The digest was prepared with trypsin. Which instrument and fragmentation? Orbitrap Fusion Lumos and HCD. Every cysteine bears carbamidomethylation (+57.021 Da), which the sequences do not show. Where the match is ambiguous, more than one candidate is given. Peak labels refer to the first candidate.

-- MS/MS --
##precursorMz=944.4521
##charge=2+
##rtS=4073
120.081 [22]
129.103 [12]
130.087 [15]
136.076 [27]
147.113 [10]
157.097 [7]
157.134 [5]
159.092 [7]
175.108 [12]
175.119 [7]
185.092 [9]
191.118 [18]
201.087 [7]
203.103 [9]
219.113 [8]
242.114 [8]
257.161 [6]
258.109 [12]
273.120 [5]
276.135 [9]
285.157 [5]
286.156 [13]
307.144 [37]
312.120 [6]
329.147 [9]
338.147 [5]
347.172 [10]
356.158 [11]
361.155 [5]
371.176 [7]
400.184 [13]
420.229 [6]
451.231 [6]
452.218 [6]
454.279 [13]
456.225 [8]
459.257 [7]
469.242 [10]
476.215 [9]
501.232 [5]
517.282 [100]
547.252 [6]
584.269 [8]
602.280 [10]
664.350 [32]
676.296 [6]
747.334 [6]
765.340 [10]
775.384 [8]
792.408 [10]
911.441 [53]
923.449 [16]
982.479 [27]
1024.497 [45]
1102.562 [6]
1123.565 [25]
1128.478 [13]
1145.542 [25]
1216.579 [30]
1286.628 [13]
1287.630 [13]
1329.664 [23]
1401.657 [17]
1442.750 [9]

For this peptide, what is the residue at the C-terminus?
Lysine, i.e. K.

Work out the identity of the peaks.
{"147.113": "y1 +K", "307.144": "y2 +C", "420.229": "y3 +I", "517.282": "y4 +P", "664.350": "y5 +F", "792.408": "y6 +Q", "923.449": "y7 +M", "1024.497": "y8 +T", "1123.565": "y9 +V", "1286.628": "y10 +Y", "1401.657": "y11 +D", "203.103": "b2 +TT", "602.280": "b7", "765.340": "b8 +Y", "129.103": "y1-18", "130.087": "y1-17", "775.384": "y6-17", "185.092": "b2-18", "242.114": "b3-18", "356.158": "b5-18", "469.242": "b6-18", "584.269": "b7-18", "747.334": "b8-18", "175.108": "a2", "273.120": "int(TGGG)", "276.135": "int(QF)", "285.157": "int(GGGL)", "361.155": "int(TMQ)", "371.176": "int(PIC)", "120.081": "imm. F", "136.076": "imm. Y", "1287.630": "y10 isotope"}

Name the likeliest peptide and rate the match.
TTGGGLDYVTMQFPICK
Match confidence: very strong
Close rivals: none in contention

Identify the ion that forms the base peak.
mz=517.282; ion=y4; description=the last 4 residues (PICK), charge 1+

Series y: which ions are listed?
y1, y2, y3, y4, y5, y6, y7, y8, y9, y10 and y11.

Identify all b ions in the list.
b2, b7 and b8.